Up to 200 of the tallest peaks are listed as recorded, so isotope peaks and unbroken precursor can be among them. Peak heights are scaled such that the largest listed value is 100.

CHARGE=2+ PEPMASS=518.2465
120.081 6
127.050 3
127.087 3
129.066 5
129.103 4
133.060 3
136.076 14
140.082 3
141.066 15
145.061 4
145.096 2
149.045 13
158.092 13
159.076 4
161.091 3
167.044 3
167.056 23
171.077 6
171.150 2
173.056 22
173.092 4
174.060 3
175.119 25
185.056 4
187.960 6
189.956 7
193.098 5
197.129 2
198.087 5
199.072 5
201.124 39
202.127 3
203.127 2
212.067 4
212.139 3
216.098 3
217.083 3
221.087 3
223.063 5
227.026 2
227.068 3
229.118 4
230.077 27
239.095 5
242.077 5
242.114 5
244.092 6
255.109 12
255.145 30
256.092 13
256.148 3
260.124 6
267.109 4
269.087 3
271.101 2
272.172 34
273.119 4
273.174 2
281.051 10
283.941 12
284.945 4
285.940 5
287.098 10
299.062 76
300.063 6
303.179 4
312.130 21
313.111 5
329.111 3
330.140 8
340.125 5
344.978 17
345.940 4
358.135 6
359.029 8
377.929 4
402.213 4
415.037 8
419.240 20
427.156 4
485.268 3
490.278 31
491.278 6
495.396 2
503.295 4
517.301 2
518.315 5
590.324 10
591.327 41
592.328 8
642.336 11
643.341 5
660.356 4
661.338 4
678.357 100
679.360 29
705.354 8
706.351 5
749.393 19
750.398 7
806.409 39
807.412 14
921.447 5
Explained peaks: y6 at 678.357, y5 at 591.327, y8 at 806.409, y2 at 272.172, y4 at 490.278, y2-NH3 at 255.145, y6 isotope at 679.360, b3 at 230.077, y1 at 175.119, internal GD at 173.056, y3 at 419.240, y7 at 749.393, internal AS-H2O at 141.066, y8 isotope at 807.412, y1-NH3 at 158.092, b4 at 287.098, y5 isotope at 592.328, a5 at 330.140, y7 isotope at 750.398, y4 isotope at 491.278, internal DGA at 244.092, b5 at 358.135, internal AST at 260.124, immonium F at 120.081, internal AST-H2O at 242.114, internal GA at 129.066, internal GAS-H2O at 198.087, b5-H2O at 340.125, y9 at 921.447, b3-H2O at 212.067, internal TA at 173.092, y3-NH3 at 402.213, internal AS at 159.076, b6-H2O at 427.156, y6-NH3 at 661.338, internal GD-CO at 145.061, internal GAS at 216.098, internal GD isotope at 174.060, y2-NH3 isotope at 256.148, b4-H2O at 269.087, y2 isotope at 273.174, internal TA-CO at 145.096
Top candidate: GGDGASTAFPR
ID confidence: 99%
Elemental formula: C43H66N14O16 | Monoisotopic mass: 1034.4781 Da | Mass error: +0.3 ppm | Bond coverage: 9 of 10 | Organism: Salpingoeca rosetta | Precursor neutral mass: 1034.478 Da

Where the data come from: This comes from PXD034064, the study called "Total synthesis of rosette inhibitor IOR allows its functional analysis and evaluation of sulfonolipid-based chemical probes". The protease here was trypsin.